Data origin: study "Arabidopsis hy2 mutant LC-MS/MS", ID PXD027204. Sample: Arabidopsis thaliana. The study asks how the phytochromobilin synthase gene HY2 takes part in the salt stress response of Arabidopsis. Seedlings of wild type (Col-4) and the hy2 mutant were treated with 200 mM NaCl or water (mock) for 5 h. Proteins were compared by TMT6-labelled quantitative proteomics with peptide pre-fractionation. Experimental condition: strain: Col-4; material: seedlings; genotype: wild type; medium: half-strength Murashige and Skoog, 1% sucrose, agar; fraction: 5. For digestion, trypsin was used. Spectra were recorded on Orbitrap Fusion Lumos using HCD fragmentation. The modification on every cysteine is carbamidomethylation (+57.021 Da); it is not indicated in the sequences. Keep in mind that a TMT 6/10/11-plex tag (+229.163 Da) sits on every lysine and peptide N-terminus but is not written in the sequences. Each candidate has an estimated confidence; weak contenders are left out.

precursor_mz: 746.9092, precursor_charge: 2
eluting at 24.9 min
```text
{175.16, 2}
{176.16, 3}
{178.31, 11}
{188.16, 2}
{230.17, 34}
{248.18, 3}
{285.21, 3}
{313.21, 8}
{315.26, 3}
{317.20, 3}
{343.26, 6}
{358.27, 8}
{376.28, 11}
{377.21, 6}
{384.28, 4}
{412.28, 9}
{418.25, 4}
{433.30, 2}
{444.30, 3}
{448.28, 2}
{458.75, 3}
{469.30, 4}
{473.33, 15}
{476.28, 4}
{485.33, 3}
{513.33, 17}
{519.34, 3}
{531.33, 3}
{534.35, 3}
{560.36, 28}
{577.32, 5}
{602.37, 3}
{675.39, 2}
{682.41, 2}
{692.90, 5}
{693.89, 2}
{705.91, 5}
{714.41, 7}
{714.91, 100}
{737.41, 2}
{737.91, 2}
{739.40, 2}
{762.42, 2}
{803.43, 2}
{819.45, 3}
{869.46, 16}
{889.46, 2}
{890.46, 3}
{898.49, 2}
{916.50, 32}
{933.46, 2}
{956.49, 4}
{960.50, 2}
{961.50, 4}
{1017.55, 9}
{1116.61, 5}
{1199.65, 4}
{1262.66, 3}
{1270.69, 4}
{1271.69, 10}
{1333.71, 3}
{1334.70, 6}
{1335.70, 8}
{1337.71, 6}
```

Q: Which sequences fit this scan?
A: M[+15.9949]VTPGSDSPK - firm

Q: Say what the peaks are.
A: cleaved tag = 230.17 | y1-H2O = 358.27 | y1 = 376.28 | b1 = 377.21 | b2-CH4SO = 412.28 | a2 = 448.28 | y7^2+ = 458.75 | y2 = 473.33 | b2 = 476.28 | b3-CH4SO = 513.33 | y3 = 560.36 | b3 = 577.32 | y4 = 675.39 | parent-CH4SO^2+ = 714.91 | parent-H2O^2+ = 737.91 | y5 = 762.42 | y6 = 819.45 | b7-CH4SO = 869.46 | y7-H2O = 898.49 | y7 = 916.50 | b7 = 933.46 | b8-CH4SO = 956.49 | y8 = 1017.55 | y9 = 1116.61

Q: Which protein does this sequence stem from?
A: Fructose-bisphosphate aldolase 5, cytosolic (FBA5, O65581), residues 228 to 237; the same sequence is also encoded elsewhere (other genes: 6).

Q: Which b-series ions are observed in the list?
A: b1, b2, b3 and b7.